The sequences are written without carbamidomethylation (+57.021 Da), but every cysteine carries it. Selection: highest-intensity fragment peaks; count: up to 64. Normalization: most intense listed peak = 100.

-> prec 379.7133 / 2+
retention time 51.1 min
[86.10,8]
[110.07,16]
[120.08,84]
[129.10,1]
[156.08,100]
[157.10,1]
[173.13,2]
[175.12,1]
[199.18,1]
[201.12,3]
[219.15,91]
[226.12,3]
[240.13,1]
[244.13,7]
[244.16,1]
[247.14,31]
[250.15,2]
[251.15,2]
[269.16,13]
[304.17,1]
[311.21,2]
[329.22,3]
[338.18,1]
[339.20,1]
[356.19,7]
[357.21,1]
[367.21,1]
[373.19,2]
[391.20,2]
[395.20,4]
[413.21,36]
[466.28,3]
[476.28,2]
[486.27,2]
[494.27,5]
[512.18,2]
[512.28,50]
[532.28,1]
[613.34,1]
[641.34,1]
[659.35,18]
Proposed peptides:
- VFVGSLH - 99%
PTMs: none | Monoisotopic mass: 757.4123 Da | Precursor mass error: -0.3 ppm | Explained intensity: 95% | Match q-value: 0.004 | Precursor neutral mass: 757.412 Da | Residues whose order the peaks leave open: none
Explained peaks: {"Imm-L/I": 86.10, "Imm-H": 110.07, "Imm-F": 120.08, "int. VG-CO": 129.10, "y1": 156.08, "int. VG": 157.10, "int. SL-CO": 173.13, "int. SL": 201.12, "a2": 219.15, "int. VGS-H2O": 226.12, "int. VGS": 244.13, "b2": 247.14, "y2-H2O": 251.15, "y2": 269.16, "int. FVG": 304.17, "y3-H2O": 338.18, "y3": 356.19, "int. FVGS": 391.20, "y4-H2O": 395.20, "y4": 413.21, "y5-H2O": 494.27, "y5": 512.28, "y6-H2O": 641.34, "y6": 659.35}

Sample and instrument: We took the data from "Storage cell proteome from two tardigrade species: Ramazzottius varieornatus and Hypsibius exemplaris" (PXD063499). The study covers Ramazzottius varieornatus and Hypsibius exemplaris. Peptides were produced with trypsin as the protease. Acquisition: HCD on Orbitrap Exploris 480.